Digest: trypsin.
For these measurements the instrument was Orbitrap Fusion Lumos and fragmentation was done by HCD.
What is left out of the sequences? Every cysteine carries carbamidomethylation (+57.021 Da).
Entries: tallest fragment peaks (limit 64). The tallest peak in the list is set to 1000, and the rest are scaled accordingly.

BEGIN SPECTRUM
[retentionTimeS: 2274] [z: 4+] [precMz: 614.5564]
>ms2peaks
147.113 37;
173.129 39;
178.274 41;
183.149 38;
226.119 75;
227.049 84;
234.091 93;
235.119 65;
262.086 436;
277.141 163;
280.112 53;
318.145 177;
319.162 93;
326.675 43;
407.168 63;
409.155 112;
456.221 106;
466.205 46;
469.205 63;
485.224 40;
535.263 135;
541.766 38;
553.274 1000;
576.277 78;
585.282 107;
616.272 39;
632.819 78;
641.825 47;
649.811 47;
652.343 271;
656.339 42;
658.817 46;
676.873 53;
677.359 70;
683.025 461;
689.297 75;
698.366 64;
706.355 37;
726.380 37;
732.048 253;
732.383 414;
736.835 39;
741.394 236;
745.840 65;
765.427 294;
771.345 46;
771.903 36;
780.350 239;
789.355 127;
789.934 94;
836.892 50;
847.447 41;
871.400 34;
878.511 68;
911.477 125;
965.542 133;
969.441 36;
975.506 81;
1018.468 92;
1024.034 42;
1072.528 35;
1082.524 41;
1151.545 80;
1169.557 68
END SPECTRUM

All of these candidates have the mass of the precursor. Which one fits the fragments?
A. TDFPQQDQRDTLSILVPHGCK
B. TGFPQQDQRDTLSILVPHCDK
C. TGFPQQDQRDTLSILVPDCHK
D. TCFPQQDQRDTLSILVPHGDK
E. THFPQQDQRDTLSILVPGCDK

Option D.

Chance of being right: 99%
Fragment assignments:
147.11 y1
226.12 internal-PQ
234.09 a2
235.12 internal-PH
262.09 b2
277.14 y5^2
319.16 y3
326.68 y6^2
407.17 internal-PHGD
409.16 b3
456.22 y4
469.21 internal-PQQD
535.26 y5-18
553.27 y5
652.34 y6
683.03 y18^3
689.30 b11^2
732.05 y19^3
732.38 y19^3 M+1
736.84 b12-18^2
745.84 b12^2
765.43 y7
780.35 b13-18^2
789.36 b13^2
789.93 y14^2
836.89 b14-18^2
847.45 y15^2
878.51 y8
911.48 y16^2
965.54 y9
975.51 y17^2
1024.03 y18^2